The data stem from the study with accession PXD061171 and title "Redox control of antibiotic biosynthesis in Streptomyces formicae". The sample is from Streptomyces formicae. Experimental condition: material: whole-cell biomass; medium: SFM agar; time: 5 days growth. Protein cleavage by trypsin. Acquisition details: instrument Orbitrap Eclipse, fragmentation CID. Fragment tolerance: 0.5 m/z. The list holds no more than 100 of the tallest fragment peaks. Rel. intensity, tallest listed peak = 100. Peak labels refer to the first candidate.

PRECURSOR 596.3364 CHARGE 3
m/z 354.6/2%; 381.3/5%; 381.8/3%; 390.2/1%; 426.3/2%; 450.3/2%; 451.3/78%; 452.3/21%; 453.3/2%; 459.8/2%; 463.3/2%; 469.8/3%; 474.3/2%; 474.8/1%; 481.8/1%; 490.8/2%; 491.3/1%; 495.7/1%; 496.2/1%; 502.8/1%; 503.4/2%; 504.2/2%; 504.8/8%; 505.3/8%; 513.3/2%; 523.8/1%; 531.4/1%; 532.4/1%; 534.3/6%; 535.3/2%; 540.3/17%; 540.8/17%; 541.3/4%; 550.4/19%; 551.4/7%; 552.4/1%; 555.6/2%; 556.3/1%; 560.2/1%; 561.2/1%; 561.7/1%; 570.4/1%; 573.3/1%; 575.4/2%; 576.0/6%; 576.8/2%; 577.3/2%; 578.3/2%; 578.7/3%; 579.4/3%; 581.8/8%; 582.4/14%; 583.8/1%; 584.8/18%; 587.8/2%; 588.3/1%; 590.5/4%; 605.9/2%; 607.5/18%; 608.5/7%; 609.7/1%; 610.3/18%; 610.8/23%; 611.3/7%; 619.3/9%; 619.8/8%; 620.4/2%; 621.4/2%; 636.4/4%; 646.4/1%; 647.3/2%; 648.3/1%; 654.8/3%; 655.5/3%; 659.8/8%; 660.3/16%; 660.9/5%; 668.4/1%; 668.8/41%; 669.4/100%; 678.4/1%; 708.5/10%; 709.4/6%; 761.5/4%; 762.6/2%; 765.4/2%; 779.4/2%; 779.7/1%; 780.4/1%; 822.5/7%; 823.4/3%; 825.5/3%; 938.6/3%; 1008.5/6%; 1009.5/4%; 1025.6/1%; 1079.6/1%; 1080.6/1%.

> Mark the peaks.
y1 at 451.3 | b12 2+ at 668.8 | y1 M+1 at 452.3 | y2 at 550.4 | b11-H2O 2+ at 610.3 | y3 at 607.5 | b9 2+ at 540.3 | y4 at 708.5 | b11 2+ at 619.3 | b10-H2O 2+ at 581.8 | b12-H2O 2+ at 659.8 | b8 2+ at 504.8 | y2 M+1 at 551.4 | y3 M+1 at 608.5 | b7 at 822.5 | b3 at 534.3 | y4 M+1 at 709.4 | b8 at 1008.5 | b8 M+1 at 1009.5 | y5-H2O at 761.5 | b7 M+1 at 823.4 | b3 M+1 at 535.3 | b6 at 765.4

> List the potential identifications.
(+304.21)-SAASGSGWATGVK(+304.21), 99%